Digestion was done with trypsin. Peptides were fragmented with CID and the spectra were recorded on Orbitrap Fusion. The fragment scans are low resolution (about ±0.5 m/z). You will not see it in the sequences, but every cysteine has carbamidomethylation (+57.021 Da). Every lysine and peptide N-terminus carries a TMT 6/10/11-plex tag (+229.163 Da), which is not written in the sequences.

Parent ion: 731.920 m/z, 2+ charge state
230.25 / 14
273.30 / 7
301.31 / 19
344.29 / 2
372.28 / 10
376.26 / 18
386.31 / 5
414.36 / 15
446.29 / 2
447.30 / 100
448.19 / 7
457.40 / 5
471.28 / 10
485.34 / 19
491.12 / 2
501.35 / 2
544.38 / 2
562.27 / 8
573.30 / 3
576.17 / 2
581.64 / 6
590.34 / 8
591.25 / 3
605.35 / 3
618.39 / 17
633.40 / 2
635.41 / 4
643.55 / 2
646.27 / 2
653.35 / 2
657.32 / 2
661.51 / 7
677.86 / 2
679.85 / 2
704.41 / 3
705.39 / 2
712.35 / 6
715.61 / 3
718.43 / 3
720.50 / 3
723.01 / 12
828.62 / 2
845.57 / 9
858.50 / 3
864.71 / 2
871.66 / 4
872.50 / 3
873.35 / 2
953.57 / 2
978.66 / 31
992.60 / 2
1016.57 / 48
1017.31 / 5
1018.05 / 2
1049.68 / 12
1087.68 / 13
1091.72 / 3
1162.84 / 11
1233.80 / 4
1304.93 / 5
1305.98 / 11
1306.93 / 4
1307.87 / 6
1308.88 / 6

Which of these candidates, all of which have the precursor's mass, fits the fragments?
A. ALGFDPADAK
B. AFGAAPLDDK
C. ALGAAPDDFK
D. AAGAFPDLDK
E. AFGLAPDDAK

It's A: ALGFDPADAK. The b and y ions that match come to 15 for A, 8 for B, 9 for C, 8 for D and 12 for E.

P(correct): 99%
Labelled peaks: 376.26 [y1], 447.30 [y2], 562.27 [y3], 633.40 [y4], 845.57 [y6], 992.60 [y7], 1049.68 [y8], 1162.84 [y9], 301.31 [b1], 414.36 [b2], 471.28 [b3], 618.39 [b4], 1016.57 [b8], 1087.68 [b9], 712.35 [y5-H2O], 715.61 [b5-H2O], 273.30 [a1], 386.31 [a2], 590.34 [a4], 723.01 [precursor-H2O++], 448.19 [y2 iso1]